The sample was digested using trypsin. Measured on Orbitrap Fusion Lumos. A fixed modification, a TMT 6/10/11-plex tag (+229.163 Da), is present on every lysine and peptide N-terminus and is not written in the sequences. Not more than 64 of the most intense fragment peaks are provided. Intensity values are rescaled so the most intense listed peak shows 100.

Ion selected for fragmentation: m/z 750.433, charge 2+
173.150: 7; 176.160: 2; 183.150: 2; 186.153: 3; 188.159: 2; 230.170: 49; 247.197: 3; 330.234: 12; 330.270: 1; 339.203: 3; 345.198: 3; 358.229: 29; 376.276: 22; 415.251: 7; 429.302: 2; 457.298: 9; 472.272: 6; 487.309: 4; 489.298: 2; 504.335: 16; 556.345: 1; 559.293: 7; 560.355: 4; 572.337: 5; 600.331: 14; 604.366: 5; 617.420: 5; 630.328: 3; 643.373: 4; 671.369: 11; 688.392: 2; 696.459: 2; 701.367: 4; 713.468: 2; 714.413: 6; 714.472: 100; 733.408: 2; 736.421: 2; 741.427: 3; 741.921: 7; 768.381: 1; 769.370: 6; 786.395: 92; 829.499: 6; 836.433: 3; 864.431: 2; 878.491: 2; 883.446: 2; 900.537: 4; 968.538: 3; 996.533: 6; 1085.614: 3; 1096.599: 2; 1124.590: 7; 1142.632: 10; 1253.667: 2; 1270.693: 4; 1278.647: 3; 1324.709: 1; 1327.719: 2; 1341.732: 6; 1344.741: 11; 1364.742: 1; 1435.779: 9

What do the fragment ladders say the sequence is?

The precursor ion (m/z 750.433, charge 2+) has a neutral mass of 1498.851 Da.

y ladder as read from the C-terminus, with water plus a proton (19.018) as the base:
y1 376.276: +357.258 = K(+229.16)
y2 504.335: +128.059 = Q
y3 617.420: +113.085 = L/I
y4 714.472: +97.052 = P
y5 829.499: +115.027 = D
y6 900.537: +71.038 = A
y8 1085.614: +185.077 = a gap, perhaps A + N, or G + Q
y9 1142.632: +57.018 = G
MH+ minus the last y ion: 357.23 = Q with the terminal +229.16

The b series is read from the N-terminus and starts from a proton (1.007):
b1 358.229: +357.222 = Q with the terminal +229.16
b2 415.251: +57.022 = G
b3 472.272: +57.021 = G
b4 600.331: +128.059 = Q
b5 671.369: +71.038 = A
b6 786.395: +115.026 = D
b7 883.446: +97.051 = P
b8 996.533: +113.087 = L/I
b9 1124.590: +128.057 = Q
MH+ less water exceeds the last b ion by 357.26, corresponding to K(+229.16)

The match is the peptide QGGQADPLQK. Its calculated mass is 1498.851 Da. The steps do not tell L from I, so the letters chosen there are not shown by the ladders.

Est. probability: 99%
Fragment matches: 376.276 -> y1 +K; 504.335 -> y2 +Q; 617.420 -> y3 +L; 714.472 -> y4 +P; 829.499 -> y5 +D; 900.537 -> y6 +A; 1085.614 -> y8 +GQ; 1142.632 -> y9 +G; 358.229 -> b1 +Q; 415.251 -> b2 +G; 472.272 -> b3 +G; 600.331 -> b4 +Q; 671.369 -> b5 +A; 786.395 -> b6 +D; 883.446 -> b7 +P; 996.533 -> b8 +L; 1124.590 -> b9 +Q; 487.309 -> y2-NH3; 696.459 -> y4-H2O; 768.381 -> b6-H2O; 769.370 -> b6-NH3; 330.234 -> a1; 572.337 -> a4; 643.373 -> a5; 968.538 -> a8; 1096.599 -> a9; 741.427 -> parent-H2O^2+; 741.921 -> parent-NH3^2+; 339.203 -> PLQ internal; 230.170 -> cleaved tag